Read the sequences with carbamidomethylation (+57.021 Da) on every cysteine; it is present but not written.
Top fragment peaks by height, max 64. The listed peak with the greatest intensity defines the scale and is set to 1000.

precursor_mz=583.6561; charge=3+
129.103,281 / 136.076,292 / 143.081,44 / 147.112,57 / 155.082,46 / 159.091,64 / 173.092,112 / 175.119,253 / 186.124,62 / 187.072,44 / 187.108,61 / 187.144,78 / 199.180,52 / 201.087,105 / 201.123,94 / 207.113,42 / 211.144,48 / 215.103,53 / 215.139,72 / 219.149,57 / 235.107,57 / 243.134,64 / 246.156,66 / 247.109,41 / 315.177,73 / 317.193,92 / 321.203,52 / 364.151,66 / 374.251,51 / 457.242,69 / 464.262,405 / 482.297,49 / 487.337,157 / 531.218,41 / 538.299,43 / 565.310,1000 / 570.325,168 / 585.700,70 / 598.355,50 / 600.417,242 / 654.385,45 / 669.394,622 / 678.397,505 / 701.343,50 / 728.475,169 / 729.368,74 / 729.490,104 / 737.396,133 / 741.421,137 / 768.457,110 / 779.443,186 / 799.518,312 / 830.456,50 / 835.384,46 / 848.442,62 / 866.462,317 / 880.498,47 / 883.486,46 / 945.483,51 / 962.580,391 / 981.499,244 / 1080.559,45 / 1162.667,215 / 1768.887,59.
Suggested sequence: AAGKELVVDSTLTFAAR
Probability: 99%
Alternatives: none close
Chemical formula: C77H129N21O25
Precursor mass error: -0.2 ppm
Backbone bonds with an ion: 13 of 16
Protein's organism: Candida albicans
Order not shown by the fragments: G3-E5
Annotation: 143.081 (b2), 175.119 (y1), 186.124 (internal GK), 187.108 (internal VD-CO), 187.144 (internal TL-CO), 215.103 (internal VD), 215.139 (internal TL), 243.134 (internal EL), 246.156 (y2), 317.193 (y3), 457.242 (b5), 464.262 (y4), 565.310 (y5), 570.325 (b6), 669.394 (b7), 678.397 (y6), 768.457 (b8), 779.443 (y7), 830.456 (y16-H2O++), 866.462 (y8), 883.486 (b9), 981.499 (y9), 1080.559 (y10)

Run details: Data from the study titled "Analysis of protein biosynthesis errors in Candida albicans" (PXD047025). The analysed material came from Candida albicans. Experimental condition: strain: T0; genotype: wild type; material: cells; medium: YPD; time: exponential phase (OD 1.0-1.5). The sample was digested using trypsin. The mass spectrometer was Q Exactive.